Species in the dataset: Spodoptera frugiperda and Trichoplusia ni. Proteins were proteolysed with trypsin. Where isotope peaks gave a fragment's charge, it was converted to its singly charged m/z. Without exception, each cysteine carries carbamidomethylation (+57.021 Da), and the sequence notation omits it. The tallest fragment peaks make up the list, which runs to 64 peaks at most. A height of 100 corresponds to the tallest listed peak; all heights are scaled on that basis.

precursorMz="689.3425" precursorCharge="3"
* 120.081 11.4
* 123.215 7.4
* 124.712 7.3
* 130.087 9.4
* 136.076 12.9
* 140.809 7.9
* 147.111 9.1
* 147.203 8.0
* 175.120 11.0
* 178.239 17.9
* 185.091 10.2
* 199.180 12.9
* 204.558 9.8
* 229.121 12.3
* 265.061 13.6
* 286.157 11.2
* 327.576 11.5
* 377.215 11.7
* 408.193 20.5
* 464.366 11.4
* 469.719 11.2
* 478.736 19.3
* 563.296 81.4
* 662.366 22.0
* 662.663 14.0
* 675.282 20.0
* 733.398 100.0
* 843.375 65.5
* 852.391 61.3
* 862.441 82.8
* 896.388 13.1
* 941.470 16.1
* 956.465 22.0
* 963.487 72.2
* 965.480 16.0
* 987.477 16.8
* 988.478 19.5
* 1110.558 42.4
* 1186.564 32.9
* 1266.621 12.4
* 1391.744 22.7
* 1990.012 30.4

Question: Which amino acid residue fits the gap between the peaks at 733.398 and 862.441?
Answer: Here the gap is 129.043, a match for glutamate (E) with its residue mass of 129.043.

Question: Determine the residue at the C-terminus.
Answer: Residue: arginine (R).

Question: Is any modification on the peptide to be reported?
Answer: No, none.

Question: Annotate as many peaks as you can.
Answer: 733.40 = y6+, 862.44 = y7+, 563.30 = y4+, 963.49 = y8+, 843.38 = b8+, 1110.56 = y9+, 1186.56 = b11-H2O+, 1391.74 = y12+, 662.37 = y5+, 956.47 = b9+, 675.28 = b6+, 478.74 = b9++, 941.47 = y16++, 377.22 = y3+, 120.08 = imm(F), 286.16 = int VW, 469.72 = b9-H2O++, 175.12 = y1+, 185.09 = b2+

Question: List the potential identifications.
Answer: SPSEHHPALFTEAVWTTR (99%)

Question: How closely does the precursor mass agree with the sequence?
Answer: Calculated m/z: 689.3412; error: +1.9 ppm.

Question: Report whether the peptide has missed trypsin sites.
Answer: No.

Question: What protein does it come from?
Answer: Actin-like protein 6A (LOC118279756, A0A9R0F364, Spodoptera frugiperda), residues 122 to 139; number of other genes with the same peptide: 3.